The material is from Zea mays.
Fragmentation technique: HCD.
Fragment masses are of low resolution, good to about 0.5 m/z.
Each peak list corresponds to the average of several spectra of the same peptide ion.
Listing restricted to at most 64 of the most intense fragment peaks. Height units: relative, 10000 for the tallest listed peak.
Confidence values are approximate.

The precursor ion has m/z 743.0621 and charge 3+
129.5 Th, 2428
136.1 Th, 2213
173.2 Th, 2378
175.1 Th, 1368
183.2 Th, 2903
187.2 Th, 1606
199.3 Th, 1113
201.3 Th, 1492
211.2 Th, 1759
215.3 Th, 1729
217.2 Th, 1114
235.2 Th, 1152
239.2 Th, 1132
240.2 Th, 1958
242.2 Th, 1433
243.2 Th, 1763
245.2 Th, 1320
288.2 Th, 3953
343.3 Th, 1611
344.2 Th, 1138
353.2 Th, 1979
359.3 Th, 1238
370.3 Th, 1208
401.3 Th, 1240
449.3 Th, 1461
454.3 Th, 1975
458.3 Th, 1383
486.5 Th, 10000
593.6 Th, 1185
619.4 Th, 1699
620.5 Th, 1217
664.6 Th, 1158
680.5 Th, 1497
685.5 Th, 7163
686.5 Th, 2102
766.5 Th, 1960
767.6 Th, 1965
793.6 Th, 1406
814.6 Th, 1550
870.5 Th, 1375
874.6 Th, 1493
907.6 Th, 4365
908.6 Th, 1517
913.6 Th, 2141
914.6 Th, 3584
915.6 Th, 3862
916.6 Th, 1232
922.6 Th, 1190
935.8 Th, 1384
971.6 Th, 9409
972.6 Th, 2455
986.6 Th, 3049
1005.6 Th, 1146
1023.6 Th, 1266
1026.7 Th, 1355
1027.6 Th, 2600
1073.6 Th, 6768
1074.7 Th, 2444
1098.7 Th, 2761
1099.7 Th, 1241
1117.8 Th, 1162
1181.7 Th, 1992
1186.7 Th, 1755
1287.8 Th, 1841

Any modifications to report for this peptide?
No, nothing to report.

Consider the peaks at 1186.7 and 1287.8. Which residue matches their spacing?
The step is 101.1; threonine (T) has residue mass 101.0 and matches it.

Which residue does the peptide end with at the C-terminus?
Residue: arginine (R).

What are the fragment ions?
136.1,Y immonium
175.1,y1
239.2,b2-H2O
240.2,b2-NH3
288.2,y2
343.3,y5^2
353.2,b3-NH3
370.3,b3
458.3,y7^2
680.5,b6-H2O
685.5,y5
686.5,y5 13C
793.6,b7-H2O
814.6,y6
915.6,y7
916.6,y7 13C
922.6,b8-H2O
986.6,y8
1023.6,b9-H2O
1073.6,y9
1074.7,y9 13C
1186.7,y10
1287.8,y11

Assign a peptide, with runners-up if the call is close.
{"QQLQSLLETLSATEPHYIR": "secure"}